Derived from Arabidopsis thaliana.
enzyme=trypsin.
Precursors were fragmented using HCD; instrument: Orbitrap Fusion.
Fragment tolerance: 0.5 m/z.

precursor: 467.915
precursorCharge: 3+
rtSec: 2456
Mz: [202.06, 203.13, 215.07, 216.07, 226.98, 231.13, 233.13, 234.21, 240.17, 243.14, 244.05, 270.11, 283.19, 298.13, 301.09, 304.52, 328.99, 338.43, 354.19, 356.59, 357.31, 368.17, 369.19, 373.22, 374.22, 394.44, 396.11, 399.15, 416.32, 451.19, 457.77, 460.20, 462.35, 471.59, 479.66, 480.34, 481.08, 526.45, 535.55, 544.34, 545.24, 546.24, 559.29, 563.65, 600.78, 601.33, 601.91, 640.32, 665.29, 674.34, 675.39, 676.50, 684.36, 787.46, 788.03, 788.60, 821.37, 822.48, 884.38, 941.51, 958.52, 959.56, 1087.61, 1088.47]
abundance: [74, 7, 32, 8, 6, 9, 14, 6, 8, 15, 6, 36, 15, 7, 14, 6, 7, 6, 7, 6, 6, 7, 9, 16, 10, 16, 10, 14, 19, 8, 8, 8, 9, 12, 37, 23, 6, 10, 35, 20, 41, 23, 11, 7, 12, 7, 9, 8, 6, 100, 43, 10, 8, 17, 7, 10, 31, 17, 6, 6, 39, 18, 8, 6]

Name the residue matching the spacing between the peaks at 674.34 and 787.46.
Spacing 113.12 -> leucine or isoleucine (L/I), residue mass 113.08.

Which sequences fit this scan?
SNLEGNLEELKR 0.99

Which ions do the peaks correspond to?
m/z 202.06: b2+
m/z 298.13: b3-NH3+
m/z 394.44: y6++
m/z 416.32: y3+
m/z 451.19: y7++
m/z 479.66: y8++
m/z 544.34: y9++
m/z 545.24: y4+
m/z 600.78: y10++
m/z 674.34: y5+
m/z 675.39: y5+ 13C
m/z 787.46: y6+
m/z 941.51: y8-NH3+
m/z 958.52: y8+
m/z 959.56: y8+ 13C
m/z 1087.61: y9+
m/z 1088.47: y9+ 13C

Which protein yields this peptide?
MAG2-interacting protein 2 (MIP2, Q9FIN7), residues 1906 to 1917 (not unique: other genes encoding it, 4).